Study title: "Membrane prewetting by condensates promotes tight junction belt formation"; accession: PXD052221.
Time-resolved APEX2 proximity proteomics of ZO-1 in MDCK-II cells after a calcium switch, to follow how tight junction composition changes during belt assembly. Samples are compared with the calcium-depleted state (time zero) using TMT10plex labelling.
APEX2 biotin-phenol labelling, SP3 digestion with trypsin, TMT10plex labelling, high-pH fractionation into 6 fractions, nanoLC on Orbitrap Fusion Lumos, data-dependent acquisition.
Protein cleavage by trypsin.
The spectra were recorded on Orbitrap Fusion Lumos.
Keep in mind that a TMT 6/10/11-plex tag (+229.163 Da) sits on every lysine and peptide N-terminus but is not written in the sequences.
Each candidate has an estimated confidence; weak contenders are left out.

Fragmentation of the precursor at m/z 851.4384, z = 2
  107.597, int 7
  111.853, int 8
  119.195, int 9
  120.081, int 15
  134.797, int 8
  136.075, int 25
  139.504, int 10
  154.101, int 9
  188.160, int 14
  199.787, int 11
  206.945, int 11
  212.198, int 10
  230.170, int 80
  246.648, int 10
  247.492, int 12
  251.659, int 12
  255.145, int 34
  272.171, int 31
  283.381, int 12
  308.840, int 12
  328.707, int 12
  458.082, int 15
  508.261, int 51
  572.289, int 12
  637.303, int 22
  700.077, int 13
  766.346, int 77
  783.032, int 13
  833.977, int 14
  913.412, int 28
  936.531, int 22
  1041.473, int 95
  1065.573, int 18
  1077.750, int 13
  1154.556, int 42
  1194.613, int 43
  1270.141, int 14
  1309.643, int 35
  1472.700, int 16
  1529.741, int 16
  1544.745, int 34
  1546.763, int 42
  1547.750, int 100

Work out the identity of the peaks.
272.17 (y2); 936.53 (y7); 1065.57 (y8); 1194.61 (y9); 1309.64 (y10); 508.26 (b2); 637.30 (b3); 766.35 (b4); 913.41 (b5); 1041.47 (b6); 1154.56 (b7); 255.15 (y2-NH3); 120.08 (immonium F); 136.08 (immonium Y); 230.17 (intact tag)

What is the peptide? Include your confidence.
YDEEFQLYLPR
Confidence: near certain
Lower-ranked matches: -

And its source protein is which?
Exportin-2 (A0A8C0P6W4), residues 288 to 298; it is shared, with other genes numbering 3.

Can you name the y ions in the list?
y2, y7, y8, y9 and y10.